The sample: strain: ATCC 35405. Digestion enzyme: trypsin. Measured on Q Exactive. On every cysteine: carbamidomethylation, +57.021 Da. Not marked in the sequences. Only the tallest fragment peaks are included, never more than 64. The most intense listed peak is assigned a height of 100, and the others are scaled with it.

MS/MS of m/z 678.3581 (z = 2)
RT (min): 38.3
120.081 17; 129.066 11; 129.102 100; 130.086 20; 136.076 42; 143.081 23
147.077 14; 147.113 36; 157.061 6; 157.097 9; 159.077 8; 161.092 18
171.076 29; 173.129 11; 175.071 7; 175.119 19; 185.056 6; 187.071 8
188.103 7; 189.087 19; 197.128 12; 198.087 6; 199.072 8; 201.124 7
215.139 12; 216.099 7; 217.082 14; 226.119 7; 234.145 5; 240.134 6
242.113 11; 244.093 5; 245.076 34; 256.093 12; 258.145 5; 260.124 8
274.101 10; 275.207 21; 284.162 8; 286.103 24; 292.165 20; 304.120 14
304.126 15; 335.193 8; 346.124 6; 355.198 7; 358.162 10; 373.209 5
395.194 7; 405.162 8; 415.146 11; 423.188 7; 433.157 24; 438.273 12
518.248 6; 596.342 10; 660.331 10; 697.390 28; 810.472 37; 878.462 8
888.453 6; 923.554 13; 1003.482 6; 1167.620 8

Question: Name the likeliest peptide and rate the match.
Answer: STDEIITSAYKK (firm, 99%)

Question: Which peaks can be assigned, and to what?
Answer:
mz,ion
129.102,y1-18
136.076,imm Y
810.472,y7
147.113,y1
171.076,b2-18
697.390,y6
433.157,b4
286.103,b3-18
275.207,y2
130.086,y1-17
189.087,b2
161.092,a2
923.554,y8
438.273,y3
242.113,int. TSA-18
415.146,b4-18
596.342,y5
358.162,int. DEI
1167.620,y10
260.124,int. TSA
405.162,a4
423.188,int. TSAY
346.124,int. TDE
373.209,int. ITSA

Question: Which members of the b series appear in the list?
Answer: b2 and b4.

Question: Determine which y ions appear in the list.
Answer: y1, y2, y3, y5, y6, y7, y8 and y10.